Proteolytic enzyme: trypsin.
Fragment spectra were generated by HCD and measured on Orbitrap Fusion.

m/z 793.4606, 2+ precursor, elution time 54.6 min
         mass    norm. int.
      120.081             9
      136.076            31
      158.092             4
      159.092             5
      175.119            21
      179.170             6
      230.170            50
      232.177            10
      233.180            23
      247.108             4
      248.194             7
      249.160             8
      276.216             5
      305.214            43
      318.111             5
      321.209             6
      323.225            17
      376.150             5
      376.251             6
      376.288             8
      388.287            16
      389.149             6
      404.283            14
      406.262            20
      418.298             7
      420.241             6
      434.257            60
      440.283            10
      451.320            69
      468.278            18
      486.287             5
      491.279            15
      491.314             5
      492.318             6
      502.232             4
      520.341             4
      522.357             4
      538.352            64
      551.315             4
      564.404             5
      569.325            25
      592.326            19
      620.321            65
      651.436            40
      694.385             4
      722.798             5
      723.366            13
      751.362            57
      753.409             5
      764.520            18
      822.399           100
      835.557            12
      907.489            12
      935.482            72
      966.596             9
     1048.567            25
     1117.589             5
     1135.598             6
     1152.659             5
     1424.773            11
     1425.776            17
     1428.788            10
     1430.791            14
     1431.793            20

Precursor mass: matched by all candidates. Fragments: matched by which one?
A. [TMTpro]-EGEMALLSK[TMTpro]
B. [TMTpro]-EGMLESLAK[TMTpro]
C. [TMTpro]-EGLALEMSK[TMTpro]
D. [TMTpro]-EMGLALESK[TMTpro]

A, namely [TMTpro]-EGEMALLSK[TMTpro]. b and y ions that find a matching peak: 15 for A, 6 for B, 7 for C and 6 for D.

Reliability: 99%
Annotation:
305.214 tag ion
318.111 int(GEM)
389.149 int(GEMA)
406.262 a1
434.257 b1
451.320 y1
491.279 b2
520.341 y2-18
538.352 y2
592.326 a3
620.321 b3
651.436 y3
723.366 a4
751.362 b4
764.520 y4
822.399 b5
835.557 y5
907.489 a6
935.482 b6
966.596 y6
1048.567 b7
1117.589 b8-18
1135.598 b8
1152.659 y8